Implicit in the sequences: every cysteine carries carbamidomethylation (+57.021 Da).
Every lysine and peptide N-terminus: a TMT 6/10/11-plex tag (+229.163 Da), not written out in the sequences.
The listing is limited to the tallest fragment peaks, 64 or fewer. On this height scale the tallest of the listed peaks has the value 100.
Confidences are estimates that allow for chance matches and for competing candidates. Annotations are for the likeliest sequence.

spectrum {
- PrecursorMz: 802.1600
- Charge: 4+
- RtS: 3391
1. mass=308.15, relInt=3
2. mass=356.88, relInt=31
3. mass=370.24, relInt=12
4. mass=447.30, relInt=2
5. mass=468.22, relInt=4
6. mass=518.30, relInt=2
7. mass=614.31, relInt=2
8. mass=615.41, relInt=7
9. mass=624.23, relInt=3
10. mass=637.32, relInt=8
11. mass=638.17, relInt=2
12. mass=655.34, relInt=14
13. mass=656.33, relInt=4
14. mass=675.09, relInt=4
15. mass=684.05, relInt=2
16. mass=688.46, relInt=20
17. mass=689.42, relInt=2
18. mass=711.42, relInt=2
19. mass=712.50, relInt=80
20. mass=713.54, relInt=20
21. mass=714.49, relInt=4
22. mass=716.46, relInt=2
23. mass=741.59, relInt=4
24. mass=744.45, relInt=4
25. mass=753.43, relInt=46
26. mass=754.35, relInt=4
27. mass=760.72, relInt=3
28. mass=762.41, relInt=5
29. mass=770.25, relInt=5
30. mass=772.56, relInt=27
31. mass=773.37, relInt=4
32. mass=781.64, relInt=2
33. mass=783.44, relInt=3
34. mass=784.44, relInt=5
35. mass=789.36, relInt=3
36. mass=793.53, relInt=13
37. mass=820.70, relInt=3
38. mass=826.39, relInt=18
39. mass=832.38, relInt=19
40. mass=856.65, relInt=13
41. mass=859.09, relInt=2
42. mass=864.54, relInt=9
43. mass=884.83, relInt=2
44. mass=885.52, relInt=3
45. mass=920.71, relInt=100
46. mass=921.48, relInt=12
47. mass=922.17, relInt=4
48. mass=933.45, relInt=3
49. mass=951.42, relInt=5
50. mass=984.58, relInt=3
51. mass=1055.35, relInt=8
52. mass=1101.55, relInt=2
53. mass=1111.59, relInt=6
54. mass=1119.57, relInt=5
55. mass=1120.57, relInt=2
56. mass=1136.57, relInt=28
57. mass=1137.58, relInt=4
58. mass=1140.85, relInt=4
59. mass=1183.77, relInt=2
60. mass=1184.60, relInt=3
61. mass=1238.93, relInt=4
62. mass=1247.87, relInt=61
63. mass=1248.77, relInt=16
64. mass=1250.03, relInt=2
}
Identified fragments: 920.71 = b(16)++, 712.50 = y(5), 1247.87 = b(23)++, 356.88 = y(5)++, 772.56 = b(12)++, 713.54 = y(5) isotope, 688.46 = b(10)++, 832.38 = y(16)++, 856.65 = b(14)++, 1055.35 = b(19)++, 615.41 = y(4), 1111.59 = b(20)++, 783.44 = y(15)++, 984.58 = y(8), 447.30 = y(2), 1183.77 = b(22)++, 684.05 = y(12)++, 884.83 = b(15)++, 518.30 = y(3)
Leading candidate: DRAEEPM[Oxidation]ATEPAPAGAPGDLGSQPPAAK
Estimated confidence: confident
Molecular formula: C131[13C]8H223N35[15N]2O47S
Error: -0.6 ppm
Taxon: Homo sapiens
Observed mass: 3204.611 Da
Order taken from the database: D1-E10, P11-A12, P17-D19, G21-S22, A27-K28

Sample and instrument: Source organism: Homo sapiens. Conditions of this sample: fraction: 5. Digestion of the proteins employed trypsin. For these measurements the instrument was Orbitrap Fusion Lumos and fragmentation was done by CID. MS2 resolution: low (0.5 m/z tolerance).